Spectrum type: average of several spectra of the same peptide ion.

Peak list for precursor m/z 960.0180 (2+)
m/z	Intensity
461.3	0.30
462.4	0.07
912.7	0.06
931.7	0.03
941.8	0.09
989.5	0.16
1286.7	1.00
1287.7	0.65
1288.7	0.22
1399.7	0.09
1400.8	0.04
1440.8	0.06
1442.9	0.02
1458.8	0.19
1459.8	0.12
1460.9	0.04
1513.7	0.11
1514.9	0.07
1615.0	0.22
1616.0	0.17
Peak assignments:
- y4, 461.3
- y9, 989.5
- y12, 1286.7
- y13, 1399.7
- y14, 1513.7
- b11, 1458.8
- b6-H2O, 912.7
- b11-H2O, 1440.8
- y4 isotope, 462.4
- y12 isotope, 1287.7
- y13 isotope, 1400.8
- b11 isotope, 1459.8
- y14 isotope, 1514.9
Possible identities:
#1 (itraq8)-TNIPSIWAVGDATNR, 90%
Share of listed intensity explained: 79%
Source protein: Glutathione reductase, cytosolic (At3g24170, P48641)
Protein's organism: Arabidopsis thaliana
Residues the ladder does not order: P4-I6, W7-D11, A12-R15

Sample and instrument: The specimen is from Arabidopsis thaliana. Peptide fragmentation: CID. Fragment m/z values are accurate only to about 0.5.